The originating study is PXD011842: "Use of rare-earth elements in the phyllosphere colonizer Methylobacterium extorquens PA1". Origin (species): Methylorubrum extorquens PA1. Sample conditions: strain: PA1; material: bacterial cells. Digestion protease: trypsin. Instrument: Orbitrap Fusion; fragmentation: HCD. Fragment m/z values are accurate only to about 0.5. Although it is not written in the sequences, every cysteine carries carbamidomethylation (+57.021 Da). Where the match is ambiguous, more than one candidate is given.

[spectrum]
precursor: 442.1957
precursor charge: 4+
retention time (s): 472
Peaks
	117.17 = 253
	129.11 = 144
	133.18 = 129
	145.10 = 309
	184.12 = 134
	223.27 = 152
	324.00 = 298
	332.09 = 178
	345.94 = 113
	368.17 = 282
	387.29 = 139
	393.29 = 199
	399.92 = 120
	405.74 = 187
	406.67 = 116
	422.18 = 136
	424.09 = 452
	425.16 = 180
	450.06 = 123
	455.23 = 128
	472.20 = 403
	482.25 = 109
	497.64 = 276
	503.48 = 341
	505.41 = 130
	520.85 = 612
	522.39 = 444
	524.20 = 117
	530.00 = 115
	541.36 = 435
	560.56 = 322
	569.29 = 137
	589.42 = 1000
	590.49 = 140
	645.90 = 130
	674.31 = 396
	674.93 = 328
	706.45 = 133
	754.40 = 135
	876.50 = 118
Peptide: SGGGCGIHAERPDHCR
Reliability: 99%
Not ruled out: nothing close
Chemical formula: C68H108N28O24S2
Theoretical neutral mass: 1764.7533 Da
Mass error: +0.2 ppm
Bonds covered: 9 of 15
Observed mass: 1764.754 Da
Order not shown by the fragments: A9-D13, H14-R16
Marked peaks:
| m/z | ion |
|---|---|
| 589.42 | y9++ |
| 520.85 | y8++ |
| 522.39 | y13+++ |
| 472.20 | y3 |
| 674.31 | y11++ |
| 503.48 | y12+++ |
| 560.56 | y15+++ |
| 145.10 | b2 |
| 117.17 | a2 |
| 569.29 | y4-H2O |
| 754.40 | y12++ |
| 184.12 | b3-H2O |
| 645.90 | y10++ |
| 450.06 | y11+++ |